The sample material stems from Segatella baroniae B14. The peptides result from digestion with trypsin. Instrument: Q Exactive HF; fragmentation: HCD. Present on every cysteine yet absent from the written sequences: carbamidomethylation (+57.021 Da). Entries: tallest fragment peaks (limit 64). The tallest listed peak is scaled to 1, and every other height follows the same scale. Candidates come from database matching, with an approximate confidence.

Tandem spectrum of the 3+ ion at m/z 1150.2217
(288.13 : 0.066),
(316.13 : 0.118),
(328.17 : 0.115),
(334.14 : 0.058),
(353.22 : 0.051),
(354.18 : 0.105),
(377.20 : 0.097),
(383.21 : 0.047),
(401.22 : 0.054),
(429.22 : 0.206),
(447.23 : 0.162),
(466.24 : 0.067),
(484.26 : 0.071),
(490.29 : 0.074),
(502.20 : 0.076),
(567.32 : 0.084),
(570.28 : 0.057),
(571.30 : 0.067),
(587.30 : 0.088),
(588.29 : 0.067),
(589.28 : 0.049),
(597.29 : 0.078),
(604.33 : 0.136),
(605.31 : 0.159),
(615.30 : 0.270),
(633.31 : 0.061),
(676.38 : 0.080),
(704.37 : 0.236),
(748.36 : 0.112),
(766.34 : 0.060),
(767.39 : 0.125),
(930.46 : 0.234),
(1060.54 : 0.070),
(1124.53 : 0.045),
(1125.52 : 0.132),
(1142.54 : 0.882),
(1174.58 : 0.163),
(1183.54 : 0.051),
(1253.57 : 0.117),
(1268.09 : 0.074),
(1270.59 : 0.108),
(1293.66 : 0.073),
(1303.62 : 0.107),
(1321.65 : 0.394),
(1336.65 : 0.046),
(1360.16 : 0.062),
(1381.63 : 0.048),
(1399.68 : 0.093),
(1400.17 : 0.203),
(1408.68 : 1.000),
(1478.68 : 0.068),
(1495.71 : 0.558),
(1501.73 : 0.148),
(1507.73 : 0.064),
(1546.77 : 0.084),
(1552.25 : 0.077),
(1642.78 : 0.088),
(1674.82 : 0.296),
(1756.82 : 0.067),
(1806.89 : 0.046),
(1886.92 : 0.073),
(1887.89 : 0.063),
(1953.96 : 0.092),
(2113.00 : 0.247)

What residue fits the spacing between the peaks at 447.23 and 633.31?
Between the peaks lies a gap of 186.08, matching tryptophan (W), for which the residue mass is 186.08.

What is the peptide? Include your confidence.
LTMTWPIAAVDHPSTANFPQQPDYYNLTEK [0.99]

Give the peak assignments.
y25++ at 1408.68, y9 at 1142.54, y12 at 1495.71, b16-H2O at 1674.82, b5-H2O at 615.30, y18 at 2113.00, y7 at 930.46, b4-H2O at 429.22, y25-NH3++ at 1400.17, b4 at 447.23, a5 at 605.31, y26++ at 1501.73, y5 at 604.33, y19++ at 1125.52, y6 at 767.39, int(TMT-H2O) at 316.13, y10-NH3 at 1253.57, b3-H2O at 328.17, y12++ at 748.36, y10 at 1270.59, y23++ at 1303.62, int(PQQ) at 354.18, y3 at 377.20, y25-H2O++ at 1399.68, b18 at 1953.96, y13 at 1642.78, y5-NH3 at 587.30, int(PIAAVD) at 567.32, y27++ at 1552.25, y22++ at 1268.09, y4 at 490.29, y12-NH3 at 1478.68, y14 at 1756.82, int(TW) at 288.13, y24++ at 1360.16, b5 at 633.31, int(PDYYNL) at 766.34, int(TMT) at 334.14, int(PIAA) at 353.22, y11-NH3 at 1381.63, b17 at 1806.89, y9-H2O at 1124.53

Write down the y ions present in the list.
y3, y4, y5, y6, y7, y9, y10, y12, y13, y14, y18, y19, y22, y23, y24, y25, y26 and y27.

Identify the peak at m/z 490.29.
m/z 490.29: y4, the last 4 residues (LTEK), charge 1+.